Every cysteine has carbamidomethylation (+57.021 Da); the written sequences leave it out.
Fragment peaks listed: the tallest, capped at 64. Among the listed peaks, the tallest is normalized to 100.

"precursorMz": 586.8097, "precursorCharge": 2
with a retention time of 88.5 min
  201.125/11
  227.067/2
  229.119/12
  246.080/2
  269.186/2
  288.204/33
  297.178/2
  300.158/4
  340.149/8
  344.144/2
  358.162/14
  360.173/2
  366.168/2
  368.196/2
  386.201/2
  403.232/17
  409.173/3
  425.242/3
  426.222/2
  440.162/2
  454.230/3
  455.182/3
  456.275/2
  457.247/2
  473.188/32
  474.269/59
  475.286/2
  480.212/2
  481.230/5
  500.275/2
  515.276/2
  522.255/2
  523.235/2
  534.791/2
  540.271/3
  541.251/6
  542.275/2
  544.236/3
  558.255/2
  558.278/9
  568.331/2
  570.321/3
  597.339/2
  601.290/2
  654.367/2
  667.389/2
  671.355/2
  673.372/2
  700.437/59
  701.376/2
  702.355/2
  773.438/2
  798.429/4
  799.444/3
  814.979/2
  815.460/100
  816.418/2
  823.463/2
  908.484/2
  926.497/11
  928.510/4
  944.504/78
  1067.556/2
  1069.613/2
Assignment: DLEDLLADIR (likely, 65%); alternatively DLEDLIADIR (long shot, 35%)
Measured neutral mass: 1171.605 Da
Interpreted peaks, assuming the first: y7+ at 815.460; y8+ at 944.504; y6+ at 700.437; y4+ at 474.269; y2+ at 288.204; b4+ at 473.188; y3+ at 403.232; b3+ at 358.162; b2+ at 229.119; y8-H2O+ at 926.497; a2+ at 201.125; b3-H2O+ at 340.149; y7-NH3+ at 798.429; internal LAD at 300.158; b4-H2O+ at 455.182; y5-NH3+ at 570.321; y3-NH3+ at 386.201; y4-NH3+ at 457.247

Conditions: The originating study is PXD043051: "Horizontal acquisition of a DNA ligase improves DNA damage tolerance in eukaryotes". The sample comes from Adineta vaga. The sample: material: whole animal soluble protein extract. The protease used was trypsin. MS used: timsTOF Pro.